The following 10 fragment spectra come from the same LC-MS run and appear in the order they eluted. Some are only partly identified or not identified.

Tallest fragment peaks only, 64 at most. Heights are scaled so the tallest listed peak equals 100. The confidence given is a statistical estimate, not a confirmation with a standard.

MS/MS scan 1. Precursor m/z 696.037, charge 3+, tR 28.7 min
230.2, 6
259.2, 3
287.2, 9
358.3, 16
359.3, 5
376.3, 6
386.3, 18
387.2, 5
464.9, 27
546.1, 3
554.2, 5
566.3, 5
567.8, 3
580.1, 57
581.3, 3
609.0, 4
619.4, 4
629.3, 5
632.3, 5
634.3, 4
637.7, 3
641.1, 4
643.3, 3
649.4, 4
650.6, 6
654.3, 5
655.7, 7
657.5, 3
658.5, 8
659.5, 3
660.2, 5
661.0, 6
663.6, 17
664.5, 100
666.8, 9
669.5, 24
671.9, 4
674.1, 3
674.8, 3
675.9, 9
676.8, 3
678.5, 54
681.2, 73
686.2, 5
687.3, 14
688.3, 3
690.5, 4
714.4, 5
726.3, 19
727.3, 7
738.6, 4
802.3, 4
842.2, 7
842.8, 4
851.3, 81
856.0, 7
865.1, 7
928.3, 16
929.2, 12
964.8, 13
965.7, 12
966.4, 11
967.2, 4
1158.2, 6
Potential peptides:
1. [TMT6plex]-GVPAGN[Deamidated]SDTEGGQPGRK[TMT6plex] (prob. 95%)
Matched intensity: 45%; Backbone bonds with an ion: 7 of 16; Neutral mass: 2085.089 Da; Residues the ladder does not order: G5-N6, S7-Q13, P14-R16
Fragment annotation: {"287.2": "b1", "358.3": "a2 or y1-H2O", "376.3": "y1", "386.3": "b2", "387.2": "b2 isotope", "464.9": "b8^2 or y7^2", "554.2": "b4", "580.1": "y9^2 or b10^2", "681.2": "y11^2", "686.2": "y4", "726.3": "b6", "727.3": "b6 isotope", "802.3": "y14^2", "851.3": "y15^2", "856.0": "b16^2", "928.3": "b8 or y7"}

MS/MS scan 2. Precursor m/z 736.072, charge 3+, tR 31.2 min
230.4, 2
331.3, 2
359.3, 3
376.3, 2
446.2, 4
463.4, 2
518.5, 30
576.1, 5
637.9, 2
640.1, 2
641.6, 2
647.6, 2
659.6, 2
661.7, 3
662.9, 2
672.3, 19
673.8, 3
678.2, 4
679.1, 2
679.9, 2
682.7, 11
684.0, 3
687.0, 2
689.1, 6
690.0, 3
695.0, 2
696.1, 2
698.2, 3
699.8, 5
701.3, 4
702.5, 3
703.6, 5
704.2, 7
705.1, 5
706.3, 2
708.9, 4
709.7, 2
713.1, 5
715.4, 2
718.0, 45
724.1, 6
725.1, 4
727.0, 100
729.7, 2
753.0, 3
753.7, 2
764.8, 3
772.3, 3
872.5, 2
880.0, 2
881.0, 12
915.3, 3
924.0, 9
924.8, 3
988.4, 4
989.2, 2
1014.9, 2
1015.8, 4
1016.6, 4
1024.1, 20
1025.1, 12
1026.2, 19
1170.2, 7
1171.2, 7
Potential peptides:
1. [TMT6plex]-ESPSAAGPEDK[TMT6plex]SQSK[TMT6plex] as its M+1 isotope (prob. 99%)
Matched intensity: 16%; Backbone bonds with an ion: 7 of 14; Neutral mass: 2205.194 Da (M+1 peak); Residues the ladder does not order: P3-A5, P8-D10, S12-K15
Fragment annotation: {"518.5": "y5^2", "678.2": "y4", "689.1": "y8^2", "701.3": "b5", "753.0": "y10^2", "772.3": "b6", "881.0": "y13^2", "924.0": "y14^2"}

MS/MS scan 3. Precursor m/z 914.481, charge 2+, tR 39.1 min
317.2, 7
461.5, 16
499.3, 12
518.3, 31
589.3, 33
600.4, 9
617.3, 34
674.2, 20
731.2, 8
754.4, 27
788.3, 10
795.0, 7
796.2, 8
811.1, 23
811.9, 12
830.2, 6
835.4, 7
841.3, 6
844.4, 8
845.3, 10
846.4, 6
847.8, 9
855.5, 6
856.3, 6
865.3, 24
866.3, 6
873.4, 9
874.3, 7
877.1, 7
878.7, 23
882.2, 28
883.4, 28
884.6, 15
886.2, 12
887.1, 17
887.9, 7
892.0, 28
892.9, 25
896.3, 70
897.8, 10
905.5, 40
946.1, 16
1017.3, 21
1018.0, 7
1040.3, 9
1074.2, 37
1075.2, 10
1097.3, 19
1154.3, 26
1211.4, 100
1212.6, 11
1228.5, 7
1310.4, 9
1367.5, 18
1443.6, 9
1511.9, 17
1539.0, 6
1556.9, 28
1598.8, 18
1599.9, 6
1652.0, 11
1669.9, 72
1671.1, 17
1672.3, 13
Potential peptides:
1. [TMT6plex]-SGSGVGGGGTAGPGTGGLPR (prob. 99%)
Matched intensity: 52%; Backbone bonds with an ion: 14 of 19; Neutral mass: 1826.947 Da; Cleavage: one end was not made by the enzyme; Residues the ladder does not order: G2-S3, P13-G14, L18-R20
Fragment annotation: {"317.2": "b1", "499.3": "y5", "518.3": "b4", "589.3": "a5", "600.4": "y6", "617.3": "b5", "674.2": "b6", "731.2": "b7", "754.4": "y8", "788.3": "b8", "811.1": "y9", "845.3": "b9", "846.4": "b9 isotope", "865.3": "y10-NH3", "866.3": "y10-NH3 isotope", "882.2": "y10", "905.5": "precursor-H2O^2", "946.1": "b10", "1017.3": "b11", "1040.3": "y12", "1074.2": "b12", "1075.2": "b12 isotope", "1097.3": "y13", "1154.3": "y14", "1211.4": "y15", "1228.5": "b14", "1310.4": "y16", "1367.5": "y17", "1443.6": "b17"}

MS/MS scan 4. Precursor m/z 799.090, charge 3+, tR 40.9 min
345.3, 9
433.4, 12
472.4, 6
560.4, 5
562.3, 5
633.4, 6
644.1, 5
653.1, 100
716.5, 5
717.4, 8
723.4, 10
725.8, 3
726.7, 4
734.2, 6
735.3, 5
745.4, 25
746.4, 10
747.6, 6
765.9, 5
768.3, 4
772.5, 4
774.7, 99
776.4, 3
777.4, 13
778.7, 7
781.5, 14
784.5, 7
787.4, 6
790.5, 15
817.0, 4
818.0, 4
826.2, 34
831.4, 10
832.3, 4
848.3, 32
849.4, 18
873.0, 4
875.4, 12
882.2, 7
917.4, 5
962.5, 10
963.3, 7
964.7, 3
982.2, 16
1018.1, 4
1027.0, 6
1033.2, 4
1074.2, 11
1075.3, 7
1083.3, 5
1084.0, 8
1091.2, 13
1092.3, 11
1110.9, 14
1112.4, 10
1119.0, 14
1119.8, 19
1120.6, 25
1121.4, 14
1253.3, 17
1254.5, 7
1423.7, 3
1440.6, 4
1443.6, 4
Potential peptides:
1. [TMT6plex]-LESADK[TMT6plex]SDQN[Deamidated]NTAEGK[TMT6plex] (prob. 65%)
2. [TMT6plex]-LESADK[TMT6plex]SDQNN[Deamidated]TAEGK[TMT6plex] (prob. 15%)
3. [TMT6plex]-LESADK[TMT6plex]SDQ[Deamidated]NNTAEGK[TMT6plex] (prob. 15%)
Neutral mass: 2394.248 Da
Fragment annotation (top candidate): {"433.4": "y2", "472.4": "b2", "562.3": "y3", "633.4": "y4", "653.1": "b8^2", "734.2": "y5", "745.4": "b5", "746.4": "b5 isotope", "774.7": "b10^2", "826.2": "y11^2", "831.4": "b11^2 or y6-NH3", "848.3": "y6", "849.4": "y6 isotope", "882.2": "b12^2", "917.4": "b13^2", "962.5": "y14^2", "982.2": "b14^2", "1027.0": "y15^2", "1091.2": "y8", "1092.3": "y8 isotope"}

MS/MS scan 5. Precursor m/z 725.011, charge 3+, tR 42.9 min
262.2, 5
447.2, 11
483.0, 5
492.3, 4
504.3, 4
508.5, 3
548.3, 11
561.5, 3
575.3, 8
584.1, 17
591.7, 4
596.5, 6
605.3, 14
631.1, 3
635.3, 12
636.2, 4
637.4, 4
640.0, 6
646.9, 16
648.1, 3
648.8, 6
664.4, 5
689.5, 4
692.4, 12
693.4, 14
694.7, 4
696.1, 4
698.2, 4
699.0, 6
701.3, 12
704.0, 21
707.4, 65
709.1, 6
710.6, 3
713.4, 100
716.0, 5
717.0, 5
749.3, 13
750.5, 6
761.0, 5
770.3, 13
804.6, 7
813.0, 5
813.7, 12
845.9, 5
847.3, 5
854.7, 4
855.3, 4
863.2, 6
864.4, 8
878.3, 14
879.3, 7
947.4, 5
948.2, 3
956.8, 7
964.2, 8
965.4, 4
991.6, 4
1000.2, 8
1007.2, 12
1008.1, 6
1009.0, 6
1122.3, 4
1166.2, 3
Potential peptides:
1. [TMT6plex]-VYSLGEENSTNN[Deamidated]STGQSR (prob. 70%)
2. [TMT6plex]-VYSLGEENSTN[Deamidated]NSTGQSR (prob. 25%)
Neutral mass: 2172.011 Da
Fragment annotation (top candidate): {"262.2": "y2", "447.2": "y4", "492.3": "b2", "548.3": "y5", "584.1": "y11^2", "605.3": "b9^2", "635.3": "y6", "636.2": "y6 isotope", "692.4": "b4", "749.3": "b5", "770.3": "b12^2", "813.7": "b13^2", "847.3": "y8-NH3", "864.4": "y8", "878.3": "b6", "879.3": "b6 isotope", "1000.2": "b17^2"}

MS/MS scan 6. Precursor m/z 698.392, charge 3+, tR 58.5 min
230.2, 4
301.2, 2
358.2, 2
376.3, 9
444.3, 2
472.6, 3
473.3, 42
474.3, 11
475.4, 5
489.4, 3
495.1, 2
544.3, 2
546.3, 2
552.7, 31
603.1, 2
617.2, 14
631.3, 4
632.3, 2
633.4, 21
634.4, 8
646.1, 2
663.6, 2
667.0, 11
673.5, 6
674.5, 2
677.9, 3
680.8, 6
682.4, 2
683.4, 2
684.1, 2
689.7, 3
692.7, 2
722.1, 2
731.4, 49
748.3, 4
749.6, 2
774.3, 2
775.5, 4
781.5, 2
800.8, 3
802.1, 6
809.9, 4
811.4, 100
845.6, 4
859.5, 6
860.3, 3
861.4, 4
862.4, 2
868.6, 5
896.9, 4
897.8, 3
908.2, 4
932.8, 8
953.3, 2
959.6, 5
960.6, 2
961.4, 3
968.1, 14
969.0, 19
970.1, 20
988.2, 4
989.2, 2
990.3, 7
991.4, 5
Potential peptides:
1. [TMT6plex]-AGN[Deamidated]ASK[TMT6plex]DEIDSAVK[TMT6plex] (prob. 98%)
Matched intensity: 53%; Backbone bonds with an ion: 12 of 13; Neutral mass: 2092.154 Da; Residues the ladder does not order: K6-D7
Fragment annotation: {"301.2": "b1", "376.3": "y1", "473.3": "b3", "474.3": "b3 isotope", "544.3": "b4", "546.3": "y3", "552.7": "b7^2", "617.2": "b8^2", "631.3": "b5", "632.3": "b5 isotope", "633.4": "y4", "634.4": "y4 isotope", "673.5": "b9^2", "748.3": "y5", "775.5": "y10^2", "809.9": "b12^2", "811.4": "y11^2", "868.6": "y12^2", "896.9": "y13^2"}

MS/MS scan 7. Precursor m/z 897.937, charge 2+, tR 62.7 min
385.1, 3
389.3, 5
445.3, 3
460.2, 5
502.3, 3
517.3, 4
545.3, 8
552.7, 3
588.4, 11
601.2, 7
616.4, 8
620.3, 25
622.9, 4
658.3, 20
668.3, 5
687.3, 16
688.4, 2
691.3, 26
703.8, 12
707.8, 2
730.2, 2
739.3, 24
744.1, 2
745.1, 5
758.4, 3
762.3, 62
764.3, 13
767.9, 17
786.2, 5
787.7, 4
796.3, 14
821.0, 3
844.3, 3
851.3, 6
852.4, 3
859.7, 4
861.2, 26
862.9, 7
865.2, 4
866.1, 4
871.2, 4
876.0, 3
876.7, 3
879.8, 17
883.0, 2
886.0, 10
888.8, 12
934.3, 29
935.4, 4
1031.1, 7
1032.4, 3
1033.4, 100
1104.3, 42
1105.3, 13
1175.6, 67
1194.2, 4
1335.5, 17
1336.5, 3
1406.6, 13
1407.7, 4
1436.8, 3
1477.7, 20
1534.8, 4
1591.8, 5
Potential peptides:
1. [TMT6plex]-EGGQYGLVAAC[Carbamidomethyl]AAGGQG (prob. 99%)
Matched intensity: 66%; Backbone bonds with an ion: 11 of 16; Neutral mass: 1793.859 Da; Cleavage: one end was not made by the enzyme; Residues the ladder does not order: E1-Q4, G6-L7, Q16-G17
Fragment annotation: {"389.3": "y5", "445.3": "a3", "460.2": "y6", "601.2": "b4", "620.3": "y7", "691.3": "y8", "745.1": "y9-NH3", "762.3": "y9", "764.3": "b5", "844.3": "y10-NH3", "861.2": "y10", "888.8": "precursor-H2O^2", "934.3": "b7", "935.4": "b7 isotope", "1033.4": "b8", "1104.3": "b9", "1105.3": "b9 isotope", "1175.6": "b10", "1335.5": "b11", "1336.5": "b11 isotope", "1406.6": "b12", "1407.7": "b12 isotope", "1477.7": "b13", "1534.8": "b14", "1591.8": "b15"}

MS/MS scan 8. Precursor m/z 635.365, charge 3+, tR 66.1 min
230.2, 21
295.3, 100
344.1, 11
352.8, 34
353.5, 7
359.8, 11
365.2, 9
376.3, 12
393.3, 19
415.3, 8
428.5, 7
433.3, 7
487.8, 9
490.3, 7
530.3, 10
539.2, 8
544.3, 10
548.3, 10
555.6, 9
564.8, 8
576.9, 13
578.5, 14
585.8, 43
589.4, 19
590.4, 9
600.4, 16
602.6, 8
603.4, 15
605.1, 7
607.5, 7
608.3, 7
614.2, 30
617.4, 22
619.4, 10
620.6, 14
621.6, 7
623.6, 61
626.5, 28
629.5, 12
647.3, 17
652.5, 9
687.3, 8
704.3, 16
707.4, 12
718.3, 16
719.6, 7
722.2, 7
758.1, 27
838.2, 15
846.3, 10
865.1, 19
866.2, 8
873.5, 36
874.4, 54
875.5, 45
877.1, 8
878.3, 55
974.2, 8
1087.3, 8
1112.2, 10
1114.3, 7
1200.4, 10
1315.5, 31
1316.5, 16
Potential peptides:
1. [TMT6plex]-C[Carbamidomethyl]ASVAQQLLN[Deamidated]GK[TMT6plex]R (prob. 99%)
Matched intensity: 31%; Backbone bonds with an ion: 10 of 12; Neutral mass: 1903.073 Da; Residues the ladder does not order: G11-R13
Fragment annotation: {"295.3": "y3^2", "352.8": "y4^2", "353.5": "y7^3", "487.8": "b7^2", "544.3": "b8^2", "548.3": "b3", "589.4": "y3", "590.4": "y3 isotope", "647.3": "b4", "687.3": "y4-NH3 or b11^2", "704.3": "y4", "718.3": "b5", "722.2": "y11^2", "758.1": "y12^2", "846.3": "b6", "1315.5": "b10", "1316.5": "b10 isotope"}

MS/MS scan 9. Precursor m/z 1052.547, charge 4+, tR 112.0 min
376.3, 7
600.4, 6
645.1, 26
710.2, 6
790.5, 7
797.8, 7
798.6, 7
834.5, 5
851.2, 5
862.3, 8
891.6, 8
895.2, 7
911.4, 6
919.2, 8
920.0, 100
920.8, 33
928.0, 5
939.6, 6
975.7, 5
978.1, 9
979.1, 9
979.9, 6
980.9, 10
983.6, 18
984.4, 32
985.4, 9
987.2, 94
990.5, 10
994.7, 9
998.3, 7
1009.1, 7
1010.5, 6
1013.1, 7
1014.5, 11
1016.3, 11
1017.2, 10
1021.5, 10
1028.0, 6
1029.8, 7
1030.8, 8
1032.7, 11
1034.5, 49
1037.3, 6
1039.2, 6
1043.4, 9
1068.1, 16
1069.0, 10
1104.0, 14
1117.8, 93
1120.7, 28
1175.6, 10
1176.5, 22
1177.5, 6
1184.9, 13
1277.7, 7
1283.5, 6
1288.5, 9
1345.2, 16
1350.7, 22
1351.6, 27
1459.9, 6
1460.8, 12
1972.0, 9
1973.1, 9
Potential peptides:
1. [TMT6plex]-EAEYEESVAK[TMT6plex]EDQPAVPGETQGDSYFTGK[TMT6plex]K[TMT6plex] as its M+1 isotope (prob. 98%)
Matched intensity: 53%; Backbone bonds with an ion: 15 of 29; Neutral mass: 4206.159 Da (M+1 peak); Residues the ladder does not order: A2-E5, E6-V8, P17-Q21, G22-D23, S24-F26, T27-K29
Fragment annotation: {"376.3": "y1", "645.1": "y7^2", "797.8": "b10^2", "851.2": "b5", "862.3": "b11^2", "891.6": "y4", "920.0": "b12^2", "984.4": "b13^2", "987.2": "y14^2", "990.5": "y21^3", "1014.5": "y22^3", "1032.7": "b14^2", "1068.1": "b15^2", "1117.8": "b16^2", "1120.7": "y17^2", "1175.6": "y18-H2O^2", "1184.9": "y18^2", "1283.5": "y29^3", "1288.5": "y7", "1459.9": "b23^2", "1460.8": "y9"}

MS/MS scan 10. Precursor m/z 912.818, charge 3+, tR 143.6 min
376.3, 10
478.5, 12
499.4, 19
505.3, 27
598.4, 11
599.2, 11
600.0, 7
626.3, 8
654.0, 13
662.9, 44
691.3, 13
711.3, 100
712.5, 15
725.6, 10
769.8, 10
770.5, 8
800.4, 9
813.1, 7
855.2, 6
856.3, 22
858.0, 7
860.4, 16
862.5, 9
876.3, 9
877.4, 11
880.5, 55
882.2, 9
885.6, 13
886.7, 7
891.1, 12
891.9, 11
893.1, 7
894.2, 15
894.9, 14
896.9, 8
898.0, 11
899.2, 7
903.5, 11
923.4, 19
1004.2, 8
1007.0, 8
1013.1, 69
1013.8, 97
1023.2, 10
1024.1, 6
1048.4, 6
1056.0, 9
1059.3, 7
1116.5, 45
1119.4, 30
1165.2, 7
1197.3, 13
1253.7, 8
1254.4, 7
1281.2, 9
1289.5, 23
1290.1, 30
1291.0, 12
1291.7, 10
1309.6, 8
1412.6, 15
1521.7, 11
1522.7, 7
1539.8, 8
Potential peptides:
1. [TMT6plex]-LTLENFYSNLILQHEERETR as its M+2 isotope (prob. 35%)
2. [TMT6plex]-LTLENFYSN[Deamidated]LILQHEERETR as its M+1 isotope (prob. 35%)
3. [TMT6plex]-LTLENFYSNLILQ[Deamidated]HEERETR as its M+1 isotope (prob. 5%)
4. anything else (prob. 25%)
Neutral mass: 2735.432 Da (M+2 peak)
Fragment annotation (top candidate): {"769.8": "y12^2 or b11^2", "800.4": "b5", "813.1": "y13^2", "885.6": "y14-H2O^2", "894.9": "y14^2", "1023.2": "b15^2"}

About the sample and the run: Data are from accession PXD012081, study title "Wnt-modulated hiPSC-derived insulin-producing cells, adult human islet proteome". Species of origin: Homo sapiens. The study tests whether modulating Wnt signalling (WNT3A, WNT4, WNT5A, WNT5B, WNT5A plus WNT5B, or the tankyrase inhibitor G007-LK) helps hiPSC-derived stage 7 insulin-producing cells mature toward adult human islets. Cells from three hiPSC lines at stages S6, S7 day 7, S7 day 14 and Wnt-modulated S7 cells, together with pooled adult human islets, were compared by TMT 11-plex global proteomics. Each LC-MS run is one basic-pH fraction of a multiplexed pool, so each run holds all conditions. Digested with trypsin. The spectra come from Orbitrap Fusion, and fragmentation was by CID. MS2 resolution: low (0.5 m/z tolerance).